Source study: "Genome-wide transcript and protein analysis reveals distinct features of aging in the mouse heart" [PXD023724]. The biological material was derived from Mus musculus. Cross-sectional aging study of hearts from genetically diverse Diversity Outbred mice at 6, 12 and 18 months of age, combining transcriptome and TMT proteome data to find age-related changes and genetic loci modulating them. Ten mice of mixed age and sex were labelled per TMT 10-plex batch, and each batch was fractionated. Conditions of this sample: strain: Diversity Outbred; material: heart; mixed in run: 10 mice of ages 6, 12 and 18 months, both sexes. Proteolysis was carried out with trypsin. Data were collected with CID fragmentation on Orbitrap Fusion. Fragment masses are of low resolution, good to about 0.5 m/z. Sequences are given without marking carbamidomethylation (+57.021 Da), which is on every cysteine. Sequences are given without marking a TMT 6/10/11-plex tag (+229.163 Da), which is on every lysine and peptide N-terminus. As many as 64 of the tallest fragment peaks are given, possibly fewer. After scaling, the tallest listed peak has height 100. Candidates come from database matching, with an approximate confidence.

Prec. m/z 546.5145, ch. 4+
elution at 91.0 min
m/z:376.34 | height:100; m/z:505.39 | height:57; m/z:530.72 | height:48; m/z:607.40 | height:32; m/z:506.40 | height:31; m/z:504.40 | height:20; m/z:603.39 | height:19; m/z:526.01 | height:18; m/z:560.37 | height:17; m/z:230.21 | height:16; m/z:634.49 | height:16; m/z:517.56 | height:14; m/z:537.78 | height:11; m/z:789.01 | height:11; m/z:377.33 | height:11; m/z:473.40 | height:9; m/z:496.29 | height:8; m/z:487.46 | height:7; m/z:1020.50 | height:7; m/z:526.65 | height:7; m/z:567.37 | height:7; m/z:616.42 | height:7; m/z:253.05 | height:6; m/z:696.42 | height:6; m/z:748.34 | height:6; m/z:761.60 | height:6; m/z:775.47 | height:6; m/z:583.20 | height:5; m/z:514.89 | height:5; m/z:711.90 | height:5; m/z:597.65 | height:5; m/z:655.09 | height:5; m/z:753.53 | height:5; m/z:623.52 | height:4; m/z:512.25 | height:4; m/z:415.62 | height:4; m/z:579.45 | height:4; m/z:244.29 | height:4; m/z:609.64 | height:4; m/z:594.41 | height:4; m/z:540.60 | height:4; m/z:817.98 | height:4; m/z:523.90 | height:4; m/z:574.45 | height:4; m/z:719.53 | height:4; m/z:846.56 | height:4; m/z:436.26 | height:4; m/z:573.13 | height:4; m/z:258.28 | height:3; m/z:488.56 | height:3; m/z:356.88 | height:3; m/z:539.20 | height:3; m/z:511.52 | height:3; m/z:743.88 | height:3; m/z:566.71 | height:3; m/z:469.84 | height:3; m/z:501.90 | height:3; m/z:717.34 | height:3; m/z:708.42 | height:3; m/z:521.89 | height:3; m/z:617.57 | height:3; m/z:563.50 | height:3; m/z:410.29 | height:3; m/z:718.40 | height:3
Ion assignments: none
Proposed peptide: not identified
Measured neutral mass: 2182.029 Da